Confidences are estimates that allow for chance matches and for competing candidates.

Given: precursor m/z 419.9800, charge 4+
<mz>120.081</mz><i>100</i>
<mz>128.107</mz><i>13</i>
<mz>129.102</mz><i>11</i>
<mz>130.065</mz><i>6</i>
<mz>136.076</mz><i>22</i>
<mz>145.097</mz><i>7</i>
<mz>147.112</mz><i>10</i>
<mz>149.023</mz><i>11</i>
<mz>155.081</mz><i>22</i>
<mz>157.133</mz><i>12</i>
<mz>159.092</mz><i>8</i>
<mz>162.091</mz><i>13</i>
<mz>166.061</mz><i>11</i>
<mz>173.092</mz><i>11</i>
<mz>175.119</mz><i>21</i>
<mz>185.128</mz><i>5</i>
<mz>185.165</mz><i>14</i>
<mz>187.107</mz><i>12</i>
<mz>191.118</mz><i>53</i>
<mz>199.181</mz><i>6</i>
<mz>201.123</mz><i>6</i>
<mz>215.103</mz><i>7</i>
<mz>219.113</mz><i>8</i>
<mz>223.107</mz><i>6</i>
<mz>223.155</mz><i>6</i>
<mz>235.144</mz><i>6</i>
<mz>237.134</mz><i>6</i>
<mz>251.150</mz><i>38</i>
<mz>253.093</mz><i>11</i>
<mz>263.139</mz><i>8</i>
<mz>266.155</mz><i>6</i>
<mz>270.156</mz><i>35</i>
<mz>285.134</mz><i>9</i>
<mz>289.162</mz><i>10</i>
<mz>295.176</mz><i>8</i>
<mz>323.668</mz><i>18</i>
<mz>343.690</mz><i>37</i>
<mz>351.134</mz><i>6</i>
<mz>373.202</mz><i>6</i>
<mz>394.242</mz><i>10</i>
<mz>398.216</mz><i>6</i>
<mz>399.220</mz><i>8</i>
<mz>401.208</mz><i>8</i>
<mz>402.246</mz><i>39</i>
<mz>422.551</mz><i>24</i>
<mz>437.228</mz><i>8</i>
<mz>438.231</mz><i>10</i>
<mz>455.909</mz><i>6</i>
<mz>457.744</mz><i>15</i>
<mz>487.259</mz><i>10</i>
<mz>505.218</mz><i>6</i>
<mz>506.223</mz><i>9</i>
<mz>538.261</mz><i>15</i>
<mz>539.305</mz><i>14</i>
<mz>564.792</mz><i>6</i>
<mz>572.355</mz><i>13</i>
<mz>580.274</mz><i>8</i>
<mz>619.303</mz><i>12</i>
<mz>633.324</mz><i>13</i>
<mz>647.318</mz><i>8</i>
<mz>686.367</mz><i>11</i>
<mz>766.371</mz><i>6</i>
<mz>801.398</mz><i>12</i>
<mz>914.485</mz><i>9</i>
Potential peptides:
1) QALVHDVLDFHLNR, 90%
Matched intensity: 60% | Observed mass: 1675.891 Da
What each peak is: F immonium 120.08; y3 402.25; int HL 251.15; y5++ 343.69; y4++ 270.16; y10+++ 422.55; y1 175.12; b6-H2O++ 323.67; y7++ 457.74; y4 539.31; y10++ 633.32; y6 801.40; int AL-CO 157.13; int DV-CO 187.11; int HD 253.09; y5 686.37; y2 289.16; b4-H2O 394.24; b9-H2O++ 487.26; int FH 285.13; y7 914.49; b3-H2O 295.18; b6-NH3 647.32; y6++ 401.21; int DV 215.10; b7-H2O++ 373.20; int HL-CO 223.16; int FHL 398.22; y9++ 564.79; int VH 237.13; b5-H2O++ 266.16; int AL 185.13

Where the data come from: Source organism: Homo sapiens. Recorded for this sample: material: cultured cells; medium: RPMI 1640 with 10% fetal calf serum. Spectra were acquired by HCD fragmentation.